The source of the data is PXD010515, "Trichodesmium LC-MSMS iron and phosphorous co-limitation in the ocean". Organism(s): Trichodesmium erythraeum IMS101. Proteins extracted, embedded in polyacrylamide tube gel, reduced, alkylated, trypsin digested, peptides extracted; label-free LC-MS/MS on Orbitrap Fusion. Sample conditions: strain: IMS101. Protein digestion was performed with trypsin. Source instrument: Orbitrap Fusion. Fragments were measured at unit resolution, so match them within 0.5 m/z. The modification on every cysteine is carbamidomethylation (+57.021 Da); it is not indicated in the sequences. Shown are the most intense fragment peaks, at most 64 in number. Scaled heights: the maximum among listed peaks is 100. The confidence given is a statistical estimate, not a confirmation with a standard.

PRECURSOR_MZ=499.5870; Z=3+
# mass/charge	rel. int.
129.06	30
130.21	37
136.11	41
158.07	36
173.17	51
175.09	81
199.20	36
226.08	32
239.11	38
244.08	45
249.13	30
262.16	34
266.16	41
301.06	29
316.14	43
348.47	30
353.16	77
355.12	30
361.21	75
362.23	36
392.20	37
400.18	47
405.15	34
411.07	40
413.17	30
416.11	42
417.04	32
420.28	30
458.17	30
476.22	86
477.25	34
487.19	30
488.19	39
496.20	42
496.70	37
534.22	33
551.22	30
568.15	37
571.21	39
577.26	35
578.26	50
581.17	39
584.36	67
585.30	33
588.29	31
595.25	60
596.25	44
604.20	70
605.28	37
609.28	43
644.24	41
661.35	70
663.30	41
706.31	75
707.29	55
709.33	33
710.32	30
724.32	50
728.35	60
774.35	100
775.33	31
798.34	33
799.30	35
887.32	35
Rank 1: QDLTHQLGQDVSR
Match confidence: firm, 99%
Modifications: none | Protein: EamA domain-containing protein (Tery_0269, Q119S2) | Position in protein: 36-48 | Taxon: Trichodesmium erythraeum | Precursor neutral mass: 1495.739 Da | Residues whose order the peaks leave open: Q1-D2, L3-T4
Peak labels: 175.09 = y1 +R | 262.16 = y2 +S | 361.21 = y3 +V | 476.22 = y4 +D | 604.20 = y5 +Q | 661.35 = y6 +G | 774.35 = y7 +L | 244.08 = b2 +QD | 458.17 = b4 +LT | 595.25 = b5 +H | 477.25 = y4 iso1 | 605.28 = y5 iso1 | 775.33 = y7 iso1